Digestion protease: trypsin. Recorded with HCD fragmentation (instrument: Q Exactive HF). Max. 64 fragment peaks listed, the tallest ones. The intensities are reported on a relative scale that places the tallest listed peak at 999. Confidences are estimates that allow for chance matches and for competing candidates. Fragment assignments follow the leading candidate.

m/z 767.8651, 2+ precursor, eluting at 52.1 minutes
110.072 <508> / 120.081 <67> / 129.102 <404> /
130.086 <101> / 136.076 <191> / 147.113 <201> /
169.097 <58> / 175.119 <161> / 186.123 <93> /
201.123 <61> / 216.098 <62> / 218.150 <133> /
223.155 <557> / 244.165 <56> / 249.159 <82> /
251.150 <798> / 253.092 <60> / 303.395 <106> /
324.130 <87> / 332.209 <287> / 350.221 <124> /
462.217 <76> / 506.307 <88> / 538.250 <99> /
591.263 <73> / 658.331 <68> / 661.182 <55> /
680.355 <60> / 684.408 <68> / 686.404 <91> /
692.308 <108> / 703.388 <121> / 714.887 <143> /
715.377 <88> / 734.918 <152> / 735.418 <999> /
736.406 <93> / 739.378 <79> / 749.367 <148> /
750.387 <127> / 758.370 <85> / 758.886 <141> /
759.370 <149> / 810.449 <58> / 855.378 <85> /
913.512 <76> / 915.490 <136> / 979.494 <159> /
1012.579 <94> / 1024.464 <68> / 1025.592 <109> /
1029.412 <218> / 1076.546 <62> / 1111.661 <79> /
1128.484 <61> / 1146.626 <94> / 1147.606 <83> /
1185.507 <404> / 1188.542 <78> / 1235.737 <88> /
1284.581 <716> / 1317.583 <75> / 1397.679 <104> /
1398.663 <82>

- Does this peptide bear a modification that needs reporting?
  Yes. Present: propionamide on C6.

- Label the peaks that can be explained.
  y1 +K: 147.11
y2 +A: 218.15
y4 +DE: 462.22
y5 +E: 591.26
y6 +T: 692.31
y7 +Y: 855.38
y8 +C[Propionamide]: 1029.41
y9 +V: 1128.48
y10 +G: 1185.51
y11 +V: 1284.58
y12 +L: 1397.68
b2 +HL: 251.15
b3 +V: 350.22
b5 +GV: 506.31
b6 +C[Propionamide]: 680.36
b10: 1188.54
b11 +E: 1317.58
y1-H2O: 129.10
y1-NH3: 130.09
y2-NH3: 201.12
b3-H2O: 332.21
a2: 223.16
imm. H: 110.07
imm. Y: 136.08

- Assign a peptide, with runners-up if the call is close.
  HLVGVC[Propionamide]YTEDEAK (prob. 0.90)

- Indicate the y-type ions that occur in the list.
  y1, y2, y4, y5, y6, y7, y8, y9, y10, y11 and y12.

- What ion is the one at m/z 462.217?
  The ion at m/z 462.217 is y4, corresponding to the last 4 residues (DEAK), charge 1+.

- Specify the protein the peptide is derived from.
  Cytochrome c1, heme protein, mitochondrial (CYC1, P08574), residues 134 to 146.